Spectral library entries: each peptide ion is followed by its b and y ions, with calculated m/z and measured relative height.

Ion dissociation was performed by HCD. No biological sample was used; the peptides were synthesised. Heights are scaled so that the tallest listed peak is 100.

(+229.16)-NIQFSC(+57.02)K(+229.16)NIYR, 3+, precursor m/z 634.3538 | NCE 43
175.119 82 y_1
338.182 19 y_2
344.213 100 b_1
451.266 8 y_3
457.297 49 b_2
541.803 3 y_6^2
565.309 10 y_4
585.356 53 b_3
658.853 5 y_8^2
668.876 12 b_7^2
722.882 5 y_9^2
725.897 20 b_8^2
732.424 15 b_4
779.424 6 y_10^2
782.440 4 b_9^2
819.456 11 b_5
863.971 5 b_10^2
979.487 7 b_6
1169.630 7 y_7
1316.698 4 y_8
1444.757 4 y_9

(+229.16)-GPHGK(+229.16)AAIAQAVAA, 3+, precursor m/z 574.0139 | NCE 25
161.092 41 y_2
260.160 12 y_3
261.155 6 b_3^2
539.332 12 b_7^2
595.874 24 b_8^2
631.393 24 b_9^2
695.422 29 b_10^2
730.941 100 b_11^2
780.475 53 b_12^2

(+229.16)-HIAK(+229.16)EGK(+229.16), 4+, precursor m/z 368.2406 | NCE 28
184.118 10 b_1^2
217.152 1 y_2^2
240.660 11 b_2^2
276.179 8 b_3^2
303.541 8 b_4^3
346.555 2 b_5^3
367.229 100 b_1
376.276 17 y_1
433.297 26 y_2
454.808 6 b_4^2
460.302 73 y_4^2
480.313 11 b_2
495.821 61 y_5^2
519.329 1 b_5^2
551.350 2 b_3
552.363 7 y_6^2
562.340 18 y_3

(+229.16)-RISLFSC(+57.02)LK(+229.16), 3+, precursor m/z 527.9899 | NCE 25
193.639 8 b_1^2
293.697 9 b_3^2
325.199 24 y_3^2
350.239 16 b_4^2
368.715 16 y_4^2
376.276 100 y_1
423.774 60 b_5^2
442.249 6 y_5^2
467.290 54 b_6^2
489.360 95 y_2
547.305 82 b_7^2
603.847 64 b_8^2
649.390 56 y_3
699.471 15 b_4
736.422 75 y_4
846.540 23 b_5
883.491 16 y_5
933.572 9 b_6
1093.603 6 b_7

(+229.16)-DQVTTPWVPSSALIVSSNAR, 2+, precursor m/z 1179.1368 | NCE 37
175.119 13 y_1
246.156 5 y_2
345.197 61 b_1
360.199 4 y_3
447.231 7 y_4
473.256 100 b_2
534.263 13 y_5
572.324 72 b_3
633.331 14 y_6
673.372 73 b_4
746.416 34 y_7
774.419 87 b_5
859.500 5 y_8
871.472 3 b_6
930.537 4 y_9
1017.569 5 y_10
1057.552 28 b_7
1104.601 4 y_11
1156.620 25 b_8
1201.654 94 y_12
1300.722 13 y_13
1486.801 4 y_14
1583.854 43 y_15
1684.902 8 y_16
1785.949 5 y_17

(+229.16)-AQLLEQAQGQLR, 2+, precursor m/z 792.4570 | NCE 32
175.119 72 y_1
288.203 12 y_2
301.207 91 b_1
416.262 5 y_3
429.266 99 b_2
473.283 22 y_4
542.350 80 b_3
601.342 16 y_5
655.434 69 b_4
672.379 26 y_6
784.477 100 b_5
800.437 52 y_7
912.535 38 b_6
929.480 49 y_8
983.572 31 b_7
1042.564 49 y_9
1111.631 19 b_8
1155.648 37 y_10
1168.652 9 b_9
1283.707 39 y_11
1296.711 14 b_10
1409.795 14 b_11

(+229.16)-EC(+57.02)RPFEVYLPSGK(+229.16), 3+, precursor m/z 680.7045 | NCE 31
309.195 34 y_4^2
338.176 6 b_3^2
359.213 4 b_1
365.737 4 y_5^2
376.276 6 y_1
433.297 9 y_2
520.329 19 y_3
524.758 18 b_6^2
574.292 16 b_7^2
617.382 100 y_4
655.824 66 b_8^2
712.366 68 b_9^2
730.466 10 y_5
760.892 3 b_10^2
804.408 3 b_11^2
832.919 1 b_12^2
841.450 8 y_12^2
893.529 6 y_6
992.598 7 y_7
1048.508 2 b_6
1147.577 4 b_7
1310.640 9 b_8
1365.762 1 y_10
1423.724 11 b_9

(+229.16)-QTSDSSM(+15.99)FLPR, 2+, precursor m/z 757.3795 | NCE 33
175.119 20 y_1
272.172 40 y_2
358.229 71 b_1
385.256 10 y_3
459.276 18 b_2
532.324 10 y_4
546.308 10 b_3
661.335 100 b_4
748.367 60 b_5
766.392 3 y_6
835.399 13 b_6
853.424 28 y_7
968.451 3 y_8
982.435 14 b_7
1055.483 6 y_9
1129.503 12 b_8
1156.530 10 y_10
1242.587 10 b_9

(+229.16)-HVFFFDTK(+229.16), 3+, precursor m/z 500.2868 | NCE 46
184.118 5 b_1^2
233.652 2 b_2^2
367.229 100 b_1
376.276 18 y_1
466.298 58 b_2
477.323 26 y_2
592.350 15 y_3
613.366 15 b_3
739.419 4 y_4
760.434 1 b_4

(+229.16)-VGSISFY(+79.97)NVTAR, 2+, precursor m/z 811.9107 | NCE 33
175.119 100 y_1
246.156 25 y_2
329.239 90 b_1
347.204 28 y_3
386.260 25 b_2
446.272 11 y_4
473.292 41 b_3
560.315 8 y_5
586.376 57 b_4
673.408 26 b_5
820.477 22 b_6
950.413 10 y_7
1037.445 51 y_8
1063.506 12 b_7
1150.529 26 y_9
1177.549 19 b_8
1237.561 14 y_10
1276.618 23 b_9
1294.583 58 y_11

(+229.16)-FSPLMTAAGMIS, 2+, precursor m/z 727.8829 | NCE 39
219.134 14 y_2
377.239 11 b_1
464.271 29 b_2
674.407 100 b_4
805.448 65 b_5
906.496 27 b_6
977.533 17 b_7
1048.570 14 b_8
1105.591 54 b_9
1236.632 8 b_10

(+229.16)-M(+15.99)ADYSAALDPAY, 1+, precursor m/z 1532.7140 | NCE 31
350.171 11 y_3
377.206 14 b_1
448.243 8 b_2
465.198 4 y_4
563.270 38 b_3
726.333 21 b_4
813.365 30 b_5
884.402 41 b_6
955.439 61 b_7
1068.523 33 b_8
1183.550 100 b_9
1280.603 2 b_10
1351.640 4 b_11